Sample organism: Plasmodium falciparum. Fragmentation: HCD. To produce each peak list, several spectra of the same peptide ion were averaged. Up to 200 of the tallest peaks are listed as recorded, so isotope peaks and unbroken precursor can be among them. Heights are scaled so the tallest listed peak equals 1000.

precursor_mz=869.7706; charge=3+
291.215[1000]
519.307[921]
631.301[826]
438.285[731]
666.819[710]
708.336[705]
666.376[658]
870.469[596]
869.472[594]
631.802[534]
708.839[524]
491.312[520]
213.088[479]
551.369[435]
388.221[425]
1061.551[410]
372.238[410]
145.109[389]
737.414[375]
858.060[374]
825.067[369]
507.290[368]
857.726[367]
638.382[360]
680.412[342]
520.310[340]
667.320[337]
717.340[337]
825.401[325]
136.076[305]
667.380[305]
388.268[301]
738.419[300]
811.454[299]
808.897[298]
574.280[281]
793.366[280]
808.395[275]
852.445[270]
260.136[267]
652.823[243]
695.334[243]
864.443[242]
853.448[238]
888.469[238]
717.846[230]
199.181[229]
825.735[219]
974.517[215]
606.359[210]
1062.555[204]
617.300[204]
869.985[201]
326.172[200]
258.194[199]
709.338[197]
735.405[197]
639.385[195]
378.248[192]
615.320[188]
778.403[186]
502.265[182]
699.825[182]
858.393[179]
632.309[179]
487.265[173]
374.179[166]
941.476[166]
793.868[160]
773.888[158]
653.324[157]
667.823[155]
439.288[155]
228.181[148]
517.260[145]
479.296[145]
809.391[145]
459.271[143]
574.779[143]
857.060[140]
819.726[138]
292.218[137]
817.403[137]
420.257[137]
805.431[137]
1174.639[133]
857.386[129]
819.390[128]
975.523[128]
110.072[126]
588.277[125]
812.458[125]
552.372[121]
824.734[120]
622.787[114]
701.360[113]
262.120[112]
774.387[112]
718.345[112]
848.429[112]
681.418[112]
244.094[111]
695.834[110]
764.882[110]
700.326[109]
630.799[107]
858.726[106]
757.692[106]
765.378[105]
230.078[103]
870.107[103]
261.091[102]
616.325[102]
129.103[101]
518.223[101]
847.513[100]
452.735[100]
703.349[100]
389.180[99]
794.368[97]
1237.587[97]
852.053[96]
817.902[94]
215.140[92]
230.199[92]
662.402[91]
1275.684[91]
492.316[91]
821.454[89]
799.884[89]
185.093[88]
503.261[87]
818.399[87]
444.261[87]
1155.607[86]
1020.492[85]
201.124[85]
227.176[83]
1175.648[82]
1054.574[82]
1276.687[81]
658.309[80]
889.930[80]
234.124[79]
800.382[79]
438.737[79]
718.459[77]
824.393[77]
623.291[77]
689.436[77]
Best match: (itraq4)-DEENK(itraq4)ENNATLSYMELFK(itraq4), 0.99
Modifications: an iTRAQ 4-plex tag on the N-terminus, an iTRAQ 4-plex tag on K5 and an iTRAQ 4-plex tag on K18; Calculated monoisotopic mass: 2606.2900 Da; Cleavages seen: 16 of 17; Protein: Nucleoside transporter 1 (NT1, Q8IDM6)
Fragment ions:
ion	m/z
imm(Y)	136.08
cleaved tag	145.11
int(LS)	201.12
int(TL)	215.14
int(EN)	244.09
b1	260.14
int(ME)	261.09
y1	291.22
y1 isotope	292.22
int(MEL)	374.18
b2	389.18
y2	438.29
y2 isotope	439.29
b5²⁺	452.74
b6²⁺	517.26
b3	518.22
y3	551.37
y3 isotope	552.37
b7²⁺	574.28
b7²⁺ isotope	574.78
b8-NH3²⁺	622.79
b8-NH3²⁺ isotope	623.29
b8²⁺	631.30
b8²⁺ isotope	631.80
b8²⁺ 2nd isotope	632.31
b9-NH3²⁺	658.31
y4-H2O	662.40
b9²⁺	666.82
b9²⁺ isotope	667.32
b9²⁺ 2nd isotope	667.82
y4	680.41
y4 isotope	681.42
b10-H2O²⁺	708.34
b10-H2O²⁺ isotope	708.84
b10-H2O²⁺ 2nd isotope	709.34
b10²⁺	717.34
b10²⁺ isotope	717.85
b10²⁺ 2nd isotope	718.35
b11-H2O²⁺	764.88
b11-H2O²⁺ isotope	765.38
b11²⁺	773.89
b11²⁺ isotope	774.39
b12-H2O²⁺	808.40
b12-H2O²⁺ isotope	808.90
b12-H2O²⁺ 2nd isotope	809.39
y5	811.45
y5 isotope	812.46
b12²⁺	817.40
b12²⁺ isotope	817.90
b12²⁺ 2nd isotope	818.40
b13-H2O²⁺	889.93
y6	974.52
y6 isotope	975.52
y7	1061.55
y7 isotope	1062.56
y8	1174.64
y8 isotope	1175.65
y9	1275.68
y9 isotope	1276.69